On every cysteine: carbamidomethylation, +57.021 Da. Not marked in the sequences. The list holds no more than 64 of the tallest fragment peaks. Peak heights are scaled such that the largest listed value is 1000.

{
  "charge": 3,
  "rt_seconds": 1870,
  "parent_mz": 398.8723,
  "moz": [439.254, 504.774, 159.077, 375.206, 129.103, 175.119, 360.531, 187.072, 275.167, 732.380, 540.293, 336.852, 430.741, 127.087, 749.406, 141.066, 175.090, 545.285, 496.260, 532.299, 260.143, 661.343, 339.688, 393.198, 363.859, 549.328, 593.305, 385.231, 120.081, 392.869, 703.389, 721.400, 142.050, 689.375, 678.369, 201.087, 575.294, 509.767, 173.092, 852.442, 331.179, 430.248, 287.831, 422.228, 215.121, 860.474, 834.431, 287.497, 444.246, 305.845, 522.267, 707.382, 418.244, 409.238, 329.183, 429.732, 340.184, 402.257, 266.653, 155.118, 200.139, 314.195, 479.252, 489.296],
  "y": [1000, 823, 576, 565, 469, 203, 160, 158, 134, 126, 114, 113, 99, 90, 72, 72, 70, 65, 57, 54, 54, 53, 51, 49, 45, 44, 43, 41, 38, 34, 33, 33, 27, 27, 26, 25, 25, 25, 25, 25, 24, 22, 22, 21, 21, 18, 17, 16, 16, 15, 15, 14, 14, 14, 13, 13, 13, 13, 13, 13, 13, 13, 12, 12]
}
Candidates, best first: {"DAMKAEFARR": "near certain, 99%"}
Mods: none | Elemental formula: C50H83N17O15S | Theoretical neutral mass: 1193.5975 Da | Precursor error: -2.1 ppm | Protein match: Protein enabled (LOC113505047, A0A7E5WRE6) | Residues: 538-547 | Organism: Trichoplusia ni | Measured neutral mass: 1193.595 Da
Peak annotations:
y1	175.12
y3	402.26
y4	549.33
y4²⁺	275.17
y5	678.37
y5²⁺	339.69
y6	749.41
y6²⁺	375.21
y7²⁺	439.25
y8²⁺	504.77
y8³⁺	336.85
y9²⁺	540.29
y9³⁺	360.53
b2	187.07
y2-NH3	314.20
y3-NH3	385.23
y4-NH3	532.30
y4-NH3²⁺	266.65
y5-NH3	661.34
y6-NH3	732.38
y7-NH3	860.47
y7-H2O²⁺	430.25
y7-NH3²⁺	430.74
y8-NH3²⁺	496.26
a2	159.08
precursor-H2O³⁺	392.87
precursor-NH3³⁺	393.20
int(AE-CO)	173.09
int(KA)	200.14
int(AE)	201.09
int(MK)	260.14
int(KAE)	329.18
int(AMK)	331.18
immonium F	120.08

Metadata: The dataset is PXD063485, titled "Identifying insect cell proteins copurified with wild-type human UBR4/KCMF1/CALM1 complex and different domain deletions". The sample is from Trichoplusia ni. Sample conditions: strain: High Five cells; material: purified recombinant human UBR4/KCMF1/CALM1 complex with copurified insect proteins; extract: HisTrap affinity and size-exclusion purification. Peptides were produced with Asp-N as the protease. Instrument: Orbitrap Exploris 480 (fragmentation by HCD).